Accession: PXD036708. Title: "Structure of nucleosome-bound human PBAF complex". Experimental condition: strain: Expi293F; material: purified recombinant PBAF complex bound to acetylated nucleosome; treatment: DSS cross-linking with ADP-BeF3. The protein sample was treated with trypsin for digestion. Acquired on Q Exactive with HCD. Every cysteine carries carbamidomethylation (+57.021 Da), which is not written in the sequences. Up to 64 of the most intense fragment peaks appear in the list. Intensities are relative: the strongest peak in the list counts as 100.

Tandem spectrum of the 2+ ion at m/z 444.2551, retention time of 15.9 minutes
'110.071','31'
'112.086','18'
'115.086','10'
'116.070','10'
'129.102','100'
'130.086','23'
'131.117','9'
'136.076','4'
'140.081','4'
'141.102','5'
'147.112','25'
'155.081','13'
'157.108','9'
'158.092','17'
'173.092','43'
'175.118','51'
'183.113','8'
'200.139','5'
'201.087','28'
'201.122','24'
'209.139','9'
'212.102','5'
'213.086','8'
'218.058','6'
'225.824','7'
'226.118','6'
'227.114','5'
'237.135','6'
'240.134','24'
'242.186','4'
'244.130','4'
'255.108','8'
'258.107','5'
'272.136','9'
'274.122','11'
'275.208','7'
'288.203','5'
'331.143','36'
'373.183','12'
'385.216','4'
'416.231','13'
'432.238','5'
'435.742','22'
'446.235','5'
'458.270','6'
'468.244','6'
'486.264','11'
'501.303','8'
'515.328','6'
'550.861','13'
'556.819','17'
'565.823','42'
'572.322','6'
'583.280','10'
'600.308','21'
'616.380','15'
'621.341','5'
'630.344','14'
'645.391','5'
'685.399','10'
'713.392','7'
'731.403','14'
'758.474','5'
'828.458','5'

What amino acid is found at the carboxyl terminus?
R, arginine.

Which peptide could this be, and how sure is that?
{"RDTLNIR": "confident"}

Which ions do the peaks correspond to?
[(112.09, "imm(R-NH3)"), (157.11, "y1-H2O"), (158.09, "y1-NH3"), (175.12, "y1"), (255.11, "b2-NH3"), (272.14, "b2"), (288.20, "y2"), (373.18, "b3"), (385.22, "y3-NH3"), (435.74, "precursor-NH3++"), (458.27, "a4"), (486.26, "b4"), (515.33, "y4"), (583.28, "b5-NH3"), (600.31, "b5"), (616.38, "y5"), (685.40, "a6"), (713.39, "b6"), (731.40, "y6")]

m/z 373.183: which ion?
Peak m/z 373.183 -> b3: the first 3 residues (RDT), charge 1+.